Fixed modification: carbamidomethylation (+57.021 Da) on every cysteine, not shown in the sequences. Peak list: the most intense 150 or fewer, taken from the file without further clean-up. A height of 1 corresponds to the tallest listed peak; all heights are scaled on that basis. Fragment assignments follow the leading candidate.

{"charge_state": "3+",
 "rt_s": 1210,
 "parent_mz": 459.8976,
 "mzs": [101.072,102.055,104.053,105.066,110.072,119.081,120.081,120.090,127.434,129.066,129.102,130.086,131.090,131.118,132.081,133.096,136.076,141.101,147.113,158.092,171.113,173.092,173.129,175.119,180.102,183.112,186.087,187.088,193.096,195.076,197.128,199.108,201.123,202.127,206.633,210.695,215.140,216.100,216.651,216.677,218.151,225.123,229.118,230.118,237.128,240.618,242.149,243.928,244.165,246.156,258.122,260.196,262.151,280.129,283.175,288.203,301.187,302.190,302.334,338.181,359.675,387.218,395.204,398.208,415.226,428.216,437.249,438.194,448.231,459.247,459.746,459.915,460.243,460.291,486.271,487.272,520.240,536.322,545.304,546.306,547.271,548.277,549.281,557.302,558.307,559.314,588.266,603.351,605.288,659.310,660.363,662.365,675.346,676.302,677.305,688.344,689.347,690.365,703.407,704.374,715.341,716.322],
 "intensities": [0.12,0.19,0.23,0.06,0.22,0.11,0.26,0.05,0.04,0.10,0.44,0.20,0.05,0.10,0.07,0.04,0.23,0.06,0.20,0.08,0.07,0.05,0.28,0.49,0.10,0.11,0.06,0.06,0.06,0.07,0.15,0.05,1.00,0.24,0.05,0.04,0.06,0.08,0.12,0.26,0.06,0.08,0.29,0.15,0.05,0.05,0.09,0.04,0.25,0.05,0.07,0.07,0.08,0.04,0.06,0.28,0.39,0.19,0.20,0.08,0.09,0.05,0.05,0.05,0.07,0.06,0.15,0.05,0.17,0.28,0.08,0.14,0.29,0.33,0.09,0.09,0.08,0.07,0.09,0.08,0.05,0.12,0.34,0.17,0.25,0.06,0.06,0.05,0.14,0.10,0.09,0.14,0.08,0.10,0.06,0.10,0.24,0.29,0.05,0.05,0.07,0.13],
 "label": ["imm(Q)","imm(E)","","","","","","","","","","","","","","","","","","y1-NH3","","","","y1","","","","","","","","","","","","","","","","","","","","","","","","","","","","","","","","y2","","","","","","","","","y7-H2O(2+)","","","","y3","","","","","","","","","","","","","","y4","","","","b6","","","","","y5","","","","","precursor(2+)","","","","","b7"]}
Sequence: KGSEEGQLTCLR
Probability: 90%
Alternative assignments: none close
Mods: only the fixed ones
Chemical formula: C55H96N18O21S
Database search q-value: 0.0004
Precursor neutral mass: 1376.671 Da
Order not shown by the fragments: K1-G6
Likely interfering peptide: DLMAANPGK [z=2] - y1 at 147.113; b2 at 229.118; y3 at 301.187; y5 at 486.271; y6 at 557.302; y7 at 688.344

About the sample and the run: The analysed material came from Giardia duodenalis assemblage B. Experimental condition: strain: WBC6; material: trophozoites; genotype: wild type (untransfected); medium: modified TYI-S-33. Digestion was done with trypsin. Spectra were recorded on Q Exactive HF using HCD fragmentation.